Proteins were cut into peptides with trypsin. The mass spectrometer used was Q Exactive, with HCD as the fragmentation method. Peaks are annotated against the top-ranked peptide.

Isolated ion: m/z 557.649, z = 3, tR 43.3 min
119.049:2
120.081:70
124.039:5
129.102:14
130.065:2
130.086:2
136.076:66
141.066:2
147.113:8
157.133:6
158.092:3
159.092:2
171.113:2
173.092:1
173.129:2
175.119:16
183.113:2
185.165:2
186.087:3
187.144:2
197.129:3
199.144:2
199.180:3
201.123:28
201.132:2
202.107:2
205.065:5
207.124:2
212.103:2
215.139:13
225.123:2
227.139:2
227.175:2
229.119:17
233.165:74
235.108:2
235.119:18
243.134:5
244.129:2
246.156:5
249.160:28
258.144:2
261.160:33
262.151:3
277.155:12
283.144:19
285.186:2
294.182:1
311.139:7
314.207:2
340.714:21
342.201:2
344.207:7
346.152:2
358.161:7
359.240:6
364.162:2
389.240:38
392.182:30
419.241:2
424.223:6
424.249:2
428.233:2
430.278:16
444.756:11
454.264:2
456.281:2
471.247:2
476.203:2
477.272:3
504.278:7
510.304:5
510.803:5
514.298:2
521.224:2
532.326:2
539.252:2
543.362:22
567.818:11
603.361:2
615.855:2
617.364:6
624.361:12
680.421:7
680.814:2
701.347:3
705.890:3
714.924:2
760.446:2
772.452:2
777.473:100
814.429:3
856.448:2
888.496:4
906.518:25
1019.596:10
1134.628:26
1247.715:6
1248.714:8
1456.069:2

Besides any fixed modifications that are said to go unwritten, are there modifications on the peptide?
None.

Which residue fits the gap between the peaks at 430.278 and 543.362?
The gap amounts to 113.084; the matching residue is leucine or isoleucine (L/I) at residue mass 113.084.

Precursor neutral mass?
1669.925 Da; that is (m/z − 1.00728) times 3.

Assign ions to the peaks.
175.12	y1 +R
246.16	y2 +A
359.24	y3 +L
430.28	y4 +A
543.36	y5 +L
680.42	y6 +H
340.71	y6^2
777.47	y7 +P
389.24	y7^2
906.52	y8 +E
1019.60	y9 +I
510.30	y9^2
1134.63	y10 +D
567.82	y10^2
1247.72	y11 +L
624.36	y11^2
705.89	y12^2 +Y
261.16	b2 +IF
424.22	b3 +Y
158.09	y1-NH3
760.45	y7-NH3
444.76	y8-H2O^2
233.17	a2
201.12	LD-CO internal
207.12	PH-CO internal
215.14	IE-CO internal
225.12	IE-H2O internal
229.12	LD internal
235.12	PH internal
243.13	IE internal
249.16	YL-CO internal
277.16	YL internal
283.14	FY-CO internal
311.14	FY internal
342.20	LDI internal
346.15	EPH-H2O internal
358.16	DIE internal
364.16	EPH internal
392.18	YLD internal
419.24	PHLA internal
471.25	LDIE internal
532.33	PHLAL internal
539.25	FYLD internal
603.36	PHLALA internal
120.08	Imm-F
136.08	Imm-Y
510.80	y9^2 M+1
1248.71	y11 M+1

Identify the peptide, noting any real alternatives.
IFYLDIEPHLALAR, 0.99

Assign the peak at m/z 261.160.
m/z 261.160 is b2: the first 2 residues (IF), charge 1+.

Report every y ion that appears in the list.
y1, y2, y3, y4, y5, y6, y7, y8, y9, y10, y11 and y12.

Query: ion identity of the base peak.
m/z 777.473 is assigned as y7, that is, the last 7 residues (PHLALAR), charge 1+.